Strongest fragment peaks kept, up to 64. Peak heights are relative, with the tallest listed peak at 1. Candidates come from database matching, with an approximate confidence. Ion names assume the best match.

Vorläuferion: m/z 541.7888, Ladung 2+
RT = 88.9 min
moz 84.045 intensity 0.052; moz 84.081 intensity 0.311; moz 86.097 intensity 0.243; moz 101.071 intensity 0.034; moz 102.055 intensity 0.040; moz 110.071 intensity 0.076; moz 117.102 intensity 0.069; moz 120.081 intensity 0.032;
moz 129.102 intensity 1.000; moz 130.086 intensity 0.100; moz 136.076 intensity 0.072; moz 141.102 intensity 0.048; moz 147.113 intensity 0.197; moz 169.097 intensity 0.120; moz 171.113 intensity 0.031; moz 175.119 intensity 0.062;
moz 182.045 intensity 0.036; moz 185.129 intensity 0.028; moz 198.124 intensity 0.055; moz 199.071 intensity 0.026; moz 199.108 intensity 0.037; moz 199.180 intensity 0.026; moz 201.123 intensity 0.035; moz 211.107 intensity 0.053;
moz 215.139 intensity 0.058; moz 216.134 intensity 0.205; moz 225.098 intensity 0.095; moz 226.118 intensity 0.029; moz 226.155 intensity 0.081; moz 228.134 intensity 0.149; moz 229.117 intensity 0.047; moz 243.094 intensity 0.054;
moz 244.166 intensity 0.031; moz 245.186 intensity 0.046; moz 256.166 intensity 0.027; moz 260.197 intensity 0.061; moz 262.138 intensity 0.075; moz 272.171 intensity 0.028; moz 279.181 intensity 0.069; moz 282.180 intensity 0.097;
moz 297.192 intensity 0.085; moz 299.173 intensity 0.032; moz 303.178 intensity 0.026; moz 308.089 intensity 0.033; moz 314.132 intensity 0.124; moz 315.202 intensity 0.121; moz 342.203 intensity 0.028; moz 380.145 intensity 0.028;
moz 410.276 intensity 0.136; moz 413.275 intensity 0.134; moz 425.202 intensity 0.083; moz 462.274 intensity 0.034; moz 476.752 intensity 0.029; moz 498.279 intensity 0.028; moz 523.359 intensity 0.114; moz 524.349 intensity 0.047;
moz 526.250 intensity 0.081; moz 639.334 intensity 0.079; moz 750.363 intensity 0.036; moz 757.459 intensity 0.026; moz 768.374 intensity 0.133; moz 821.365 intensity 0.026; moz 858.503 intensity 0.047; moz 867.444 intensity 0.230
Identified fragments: 147.113 y1 +K | 262.138 y2 +D | 425.202 y3 +Y | 526.250 y4 +T | 639.334 y5 +L | 768.374 y6 +E | 867.444 y7 +V | 498.279 y8 2+ +K | 216.134 b2 +SK | 315.202 b3 +V | 129.102 y1-H2O | 130.086 y1-NH3 | 750.363 y6-H2O | 198.124 b2-H2O | 199.108 b2-NH3 | 297.192 b3-H2O | 342.203 internal VEL | 380.145 internal TYD | 84.045 E-H2O immonium | 84.081 K-NH3 immonium | 86.097 L/I immonium | 102.055 E immonium | 136.076 Y immonium
Possible sequences:
- SKVELTYDK, probability 99%
Modified residues: none | Molecular formula: C48H79N11O17 | Calculated mass: 1081.5655 Da | Error: -2.3 ppm | Protein match: Cell adhesion molecule 1a isoform 3 (cadm1a, B0F6R0) | Protein positions: 186-194 | Organism: Danio rerio | Order taken from the database: none

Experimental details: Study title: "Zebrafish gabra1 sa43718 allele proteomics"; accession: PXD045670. The specimen is from Danio rerio. Proteomics of whole brain homogenates from zebrafish larvae carrying the gabra1 sa43718 nonsense allele compared with wildtype siblings. Pools of nine brains per genotype with two biological replicates were analysed to find proteins with abnormal expression after loss of gabra1 function. Cleavage enzyme: trypsin. Data were collected on Q Exactive.